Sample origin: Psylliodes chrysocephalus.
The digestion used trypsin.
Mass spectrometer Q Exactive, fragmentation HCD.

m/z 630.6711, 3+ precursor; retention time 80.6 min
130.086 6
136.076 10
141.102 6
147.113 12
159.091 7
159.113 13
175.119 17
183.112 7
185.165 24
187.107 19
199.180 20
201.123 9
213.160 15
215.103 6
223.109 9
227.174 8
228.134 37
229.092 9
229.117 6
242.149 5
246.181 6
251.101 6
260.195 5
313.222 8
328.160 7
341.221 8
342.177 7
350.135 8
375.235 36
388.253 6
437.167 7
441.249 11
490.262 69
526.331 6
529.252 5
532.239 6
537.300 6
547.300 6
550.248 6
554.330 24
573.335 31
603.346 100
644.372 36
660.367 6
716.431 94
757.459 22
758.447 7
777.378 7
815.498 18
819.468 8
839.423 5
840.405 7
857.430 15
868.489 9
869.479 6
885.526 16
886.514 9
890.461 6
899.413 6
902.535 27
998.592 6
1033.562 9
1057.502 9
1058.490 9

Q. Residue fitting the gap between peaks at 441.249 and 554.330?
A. They sit 113.081 apart, and that matches leucine or isoleucine (L/I) (residue mass 113.084).

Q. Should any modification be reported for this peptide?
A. None.

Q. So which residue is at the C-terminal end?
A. That is arginine (R).

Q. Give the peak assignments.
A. {"y1 +R": 175.119, "y3 +SL": 375.235, "y4 +D": 490.262, "y5 +I": 603.346, "y6 +L": 716.431, "y7 +V": 815.498, "y8 +S": 902.535, "y9 +M": 1033.562, "y15^2+": 839.423, "b2 +LV": 213.160, "b4 +NN": 441.249, "b5 +I": 554.330, "b8 +SSE": 857.430, "b5-NH3": 537.300, "b8-NH3": 840.405, "b10-H2O": 1057.502, "b10-NH3": 1058.490, "a2": 185.165, "a5": 526.331, "internal-SV-CO": 159.113, "internal-IS-H2O": 183.112, "internal-SV": 187.107, "internal-LI-CO": 199.180, "internal-IS": 201.123, "internal-LI": 227.174, "internal-NI": 228.134, "internal-NN": 229.092, "internal-ID": 229.117, "internal-VNN": 328.160, "internal-NNI": 342.177}

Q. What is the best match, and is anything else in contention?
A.
1. LVNNISSEMSVLIDSLR | 99%

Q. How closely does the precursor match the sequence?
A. The calculated m/z comes out at 630.6715, for an error of -0.7 ppm.

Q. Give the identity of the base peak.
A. Ion y5 is the peak at m/z 603.346: the last 5 residues (IDSLR), charge 1+.